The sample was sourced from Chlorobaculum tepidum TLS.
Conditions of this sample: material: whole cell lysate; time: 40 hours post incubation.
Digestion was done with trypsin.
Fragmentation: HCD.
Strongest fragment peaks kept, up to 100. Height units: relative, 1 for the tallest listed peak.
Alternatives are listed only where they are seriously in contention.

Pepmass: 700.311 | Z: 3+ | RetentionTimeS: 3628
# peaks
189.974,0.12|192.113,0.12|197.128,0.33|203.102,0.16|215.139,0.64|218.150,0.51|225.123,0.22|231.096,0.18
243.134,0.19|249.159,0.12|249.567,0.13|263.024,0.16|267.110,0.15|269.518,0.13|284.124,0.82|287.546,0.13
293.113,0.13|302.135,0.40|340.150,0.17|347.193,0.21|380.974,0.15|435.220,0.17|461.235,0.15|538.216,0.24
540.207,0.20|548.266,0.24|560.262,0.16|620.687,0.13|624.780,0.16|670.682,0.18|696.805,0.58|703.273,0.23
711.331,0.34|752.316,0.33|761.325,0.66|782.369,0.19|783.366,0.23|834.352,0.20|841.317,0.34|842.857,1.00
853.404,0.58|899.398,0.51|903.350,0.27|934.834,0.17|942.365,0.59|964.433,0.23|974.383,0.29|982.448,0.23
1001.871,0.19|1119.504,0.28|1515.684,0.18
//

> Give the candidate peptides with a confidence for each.
ATELYEGSEHEAAYSNEAK 0.99

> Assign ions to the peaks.
  203.102 internal TE-CO
  215.139 internal EL-CO
  218.150 y2
  225.123 internal EL-H2O
  231.096 internal TE
  243.134 internal EL
  267.110 internal EH
  284.124 b3-H2O
  293.113 internal YE
  302.135 b3
  347.193 y3
  461.235 y4
  548.266 y5
  560.262 y10^2
  624.780 y11^2
  696.805 y13^2
  711.331 y6
  752.316 y14-H2O^2
  761.325 y14^2
  782.369 y7
  834.352 y15-NH3^2
  842.857 y15^2
  853.404 y8
  899.398 y16^2
  964.433 y9-H2O
  982.448 y9
  1119.504 y10

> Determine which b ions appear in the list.
b3.